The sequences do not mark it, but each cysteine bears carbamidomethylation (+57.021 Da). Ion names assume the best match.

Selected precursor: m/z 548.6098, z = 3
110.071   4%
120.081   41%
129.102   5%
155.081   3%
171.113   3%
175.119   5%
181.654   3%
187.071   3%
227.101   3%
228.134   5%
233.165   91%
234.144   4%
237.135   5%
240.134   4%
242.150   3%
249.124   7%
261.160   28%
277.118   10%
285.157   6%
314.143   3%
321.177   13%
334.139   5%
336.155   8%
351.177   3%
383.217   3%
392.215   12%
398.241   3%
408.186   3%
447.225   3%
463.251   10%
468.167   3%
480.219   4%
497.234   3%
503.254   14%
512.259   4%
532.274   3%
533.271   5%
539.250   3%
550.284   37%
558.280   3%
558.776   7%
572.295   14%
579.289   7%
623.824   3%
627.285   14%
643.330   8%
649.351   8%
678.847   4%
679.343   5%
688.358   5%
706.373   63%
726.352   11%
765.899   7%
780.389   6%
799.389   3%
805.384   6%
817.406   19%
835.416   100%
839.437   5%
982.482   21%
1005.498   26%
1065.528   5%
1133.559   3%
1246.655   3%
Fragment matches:
y1 +R 175.119
y3 +HA 383.217
y4 +E 512.259
y5 +D 627.285
y5²⁺ 314.143
y6 +V 726.352
y7 +L 839.437
y9 +PE 1065.528
y9²⁺ 533.271
b2 +VH 237.135
b3 +N 351.177
b5 +LD 579.289
b7 +PE 805.384
Imm-H 110.071
Sequence: VHNLDPELVDEHAR
Reliability: 0.90
Matched intensity: 11%
Cleavages seen: 9 of 13
Taxon: Mycobacterium tuberculosis
Neutral mass: 1642.808 Da
Stretches of unproven order: V1-H2, L4-D5, P6-E7, H12-A13
Another precursor seems to contribute: LFEGVSAASSK, charge 2, m/z 548.29; its peaks: y2 234.144, b2 261.160, y3 321.177, y4 392.215, b4 447.225, y5 463.251, y6 550.284, y7 649.351, y8 706.373, y9 835.416, y10 982.482

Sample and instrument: Material from Mycobacterium tuberculosis H37Rv was analysed. The digesting enzyme was trypsin. Spectra were acquired on Orbitrap Eclipse.